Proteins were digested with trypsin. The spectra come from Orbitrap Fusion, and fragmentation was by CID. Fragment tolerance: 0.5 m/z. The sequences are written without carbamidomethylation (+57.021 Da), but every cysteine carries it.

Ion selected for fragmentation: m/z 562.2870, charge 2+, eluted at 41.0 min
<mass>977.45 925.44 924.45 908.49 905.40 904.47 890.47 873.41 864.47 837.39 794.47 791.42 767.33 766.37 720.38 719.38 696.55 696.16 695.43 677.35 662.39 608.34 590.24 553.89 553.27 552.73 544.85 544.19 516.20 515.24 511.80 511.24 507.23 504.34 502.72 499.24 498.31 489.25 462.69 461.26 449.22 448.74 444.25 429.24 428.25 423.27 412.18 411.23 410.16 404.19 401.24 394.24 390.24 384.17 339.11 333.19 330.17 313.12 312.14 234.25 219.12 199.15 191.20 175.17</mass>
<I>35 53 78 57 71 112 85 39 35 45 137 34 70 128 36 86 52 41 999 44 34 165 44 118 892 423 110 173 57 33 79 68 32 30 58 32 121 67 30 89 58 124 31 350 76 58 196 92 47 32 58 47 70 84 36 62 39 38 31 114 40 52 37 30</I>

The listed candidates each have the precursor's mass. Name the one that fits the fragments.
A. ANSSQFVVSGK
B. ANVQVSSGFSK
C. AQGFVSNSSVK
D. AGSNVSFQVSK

D, peptide AGSNVSFQVSK.

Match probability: 99%
Ions assigned: 234.25: y2 | 312.14: b4-18 | 313.12: b4-17 | 330.17: b4 | 333.19: y3 | 401.24: a5 | 411.23: b5-18 | 412.18: b5-17 | 429.24: b5 | 444.25: y4-17 | 461.26: y4 | 498.31: y9(2+) or b6-18 | 516.20: b6 | 553.27: prec-18(2+) | 608.34: y5 | 677.35: y6-18 | 695.43: y6 | 791.42: b8 | 794.47: y7 | 873.41: b9-17 | 890.47: b9 | 908.49: y8 | 977.45: b10